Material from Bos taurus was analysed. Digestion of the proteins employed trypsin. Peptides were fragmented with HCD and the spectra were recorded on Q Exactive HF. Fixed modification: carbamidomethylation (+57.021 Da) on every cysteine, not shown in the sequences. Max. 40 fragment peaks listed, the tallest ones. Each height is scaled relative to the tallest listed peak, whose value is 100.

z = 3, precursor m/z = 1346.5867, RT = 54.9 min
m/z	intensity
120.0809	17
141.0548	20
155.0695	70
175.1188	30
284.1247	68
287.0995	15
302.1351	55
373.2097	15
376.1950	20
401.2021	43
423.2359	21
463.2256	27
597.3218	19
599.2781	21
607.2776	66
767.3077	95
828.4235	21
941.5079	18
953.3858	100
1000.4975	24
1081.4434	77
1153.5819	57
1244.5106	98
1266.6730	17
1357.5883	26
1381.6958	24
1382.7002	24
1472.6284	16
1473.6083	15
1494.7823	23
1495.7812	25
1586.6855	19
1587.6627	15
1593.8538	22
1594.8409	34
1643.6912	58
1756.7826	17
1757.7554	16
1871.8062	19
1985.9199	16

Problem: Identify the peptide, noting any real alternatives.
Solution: ATEVPVSWESFNNGDCFILDLGNDIYQWCGSSSNR
Certainty: 90%
Other candidates: n/a

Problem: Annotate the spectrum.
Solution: 120.0809: immonium F, 175.1188: y1, 284.1247: b3-H2O, 287.0995: int. NGD, 302.1351: b3, 373.2097: a4, 376.1950: y3, 401.2021: b4, 463.2256: y4, 597.3218: b6, 599.2781: int. PVSWE, 607.2776: y6, 767.3077: y7, 953.3858: y8, 1081.4434: y9, 1244.5106: y10, 1357.5883: y11, 1472.6284: y12, 1586.6855: y13, 1643.6912: y14, 1756.7826: y15, 1871.8062: y16

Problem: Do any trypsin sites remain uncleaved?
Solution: Missed sites: 0.

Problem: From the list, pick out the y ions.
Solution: y1, y3, y4, y6, y7, y8, y9, y10, y11, y12, y13, y14, y15 and y16.

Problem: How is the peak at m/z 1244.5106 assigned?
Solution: m/z 1244.5106 is identified as y10, representing the last 10 residues (YQWCGSSSNR), charge 1+.